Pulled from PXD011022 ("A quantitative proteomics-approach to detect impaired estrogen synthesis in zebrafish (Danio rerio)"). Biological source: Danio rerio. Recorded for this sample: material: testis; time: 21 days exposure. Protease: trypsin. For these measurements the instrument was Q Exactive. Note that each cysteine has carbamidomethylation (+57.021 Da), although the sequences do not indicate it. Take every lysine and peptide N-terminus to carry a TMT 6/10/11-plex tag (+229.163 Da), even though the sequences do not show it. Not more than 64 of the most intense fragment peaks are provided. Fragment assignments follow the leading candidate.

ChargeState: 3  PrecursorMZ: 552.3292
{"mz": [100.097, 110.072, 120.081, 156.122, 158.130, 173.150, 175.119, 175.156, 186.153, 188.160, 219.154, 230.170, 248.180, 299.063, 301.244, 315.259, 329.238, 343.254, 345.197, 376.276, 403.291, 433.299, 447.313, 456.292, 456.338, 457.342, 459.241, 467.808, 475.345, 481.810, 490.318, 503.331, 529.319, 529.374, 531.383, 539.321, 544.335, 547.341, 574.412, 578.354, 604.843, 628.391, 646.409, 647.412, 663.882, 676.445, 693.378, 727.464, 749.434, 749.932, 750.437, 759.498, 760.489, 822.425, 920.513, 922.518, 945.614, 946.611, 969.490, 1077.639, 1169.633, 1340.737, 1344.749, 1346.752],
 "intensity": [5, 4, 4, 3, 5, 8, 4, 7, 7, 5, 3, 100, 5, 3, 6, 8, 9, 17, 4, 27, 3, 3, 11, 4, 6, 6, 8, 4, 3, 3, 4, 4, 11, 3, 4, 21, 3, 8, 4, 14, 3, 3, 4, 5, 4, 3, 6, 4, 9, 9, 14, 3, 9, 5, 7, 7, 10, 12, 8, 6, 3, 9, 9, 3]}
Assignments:
376.276  y(1)
447.313  y(2)
578.354  y(3)
693.378  y(4)
822.425  y(5)
969.490  y(6)
663.882  y(7) 2+
329.238  b(1)
481.810  b(4) 2+
1077.639  b(5)
539.321  b(5) 2+
604.843  b(6) 2+
301.244  a(1)
120.081  imm F
230.170  intact tag
Putative peptide: VKFEDMAK (firm, 99%)
PTMs: only the fixed ones; Elemental formula: C67[13C]12H130N13[15N]3O19S; Monoisotopic mass: 1653.9732 Da; Precursor mass error: -4.5 ppm; Intensity explained: 44%; Bond coverage: 7 of 7; From protein: High mobility group protein B2 (hmgb2b, Q66IB6); Order not shown by the fragments: none